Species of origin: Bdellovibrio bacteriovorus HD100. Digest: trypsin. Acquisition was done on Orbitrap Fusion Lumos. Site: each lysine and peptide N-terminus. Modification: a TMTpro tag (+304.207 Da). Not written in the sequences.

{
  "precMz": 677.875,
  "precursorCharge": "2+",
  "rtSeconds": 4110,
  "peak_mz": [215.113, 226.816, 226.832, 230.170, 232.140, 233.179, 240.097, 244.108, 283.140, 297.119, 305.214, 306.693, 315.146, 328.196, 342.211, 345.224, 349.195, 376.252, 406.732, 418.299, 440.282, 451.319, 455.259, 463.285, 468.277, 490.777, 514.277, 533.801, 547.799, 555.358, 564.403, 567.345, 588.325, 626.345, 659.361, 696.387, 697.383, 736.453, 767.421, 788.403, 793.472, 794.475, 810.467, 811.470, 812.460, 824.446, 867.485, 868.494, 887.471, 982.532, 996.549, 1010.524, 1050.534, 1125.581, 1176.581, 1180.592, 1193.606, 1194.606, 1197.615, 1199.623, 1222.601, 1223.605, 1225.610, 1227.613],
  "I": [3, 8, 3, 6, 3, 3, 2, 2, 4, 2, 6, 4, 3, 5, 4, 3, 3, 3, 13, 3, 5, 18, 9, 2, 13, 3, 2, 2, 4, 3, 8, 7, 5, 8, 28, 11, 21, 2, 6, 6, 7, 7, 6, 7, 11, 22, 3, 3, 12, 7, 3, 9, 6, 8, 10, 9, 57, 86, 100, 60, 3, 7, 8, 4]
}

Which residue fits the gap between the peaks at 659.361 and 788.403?
The interval measures 129.042 and matches glutamate (E), residue mass 129.043.

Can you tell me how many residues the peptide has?
Its length is 9 residues.

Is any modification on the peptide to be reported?
None to report.

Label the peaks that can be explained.
232.140 y2+
345.224 y3+
588.325 y5+
659.361 y6+
788.403 y7+
887.471 y8+
468.277 b1+
567.345 b2+
696.387 b3+
767.421 b4+
824.446 b5+
1010.524 b6+
215.113 y2-NH3+
328.196 y3-NH3+
514.277 y4-NH3+
440.282 a1+
982.532 a6+
305.214 cleaved tag

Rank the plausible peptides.
YVEAGWLGR
Confidence: 99%

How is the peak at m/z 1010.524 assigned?
Ion: b6+. m/z: 1010.524. Corresponds to the first 6 residues (YVEAGW), charge 1+.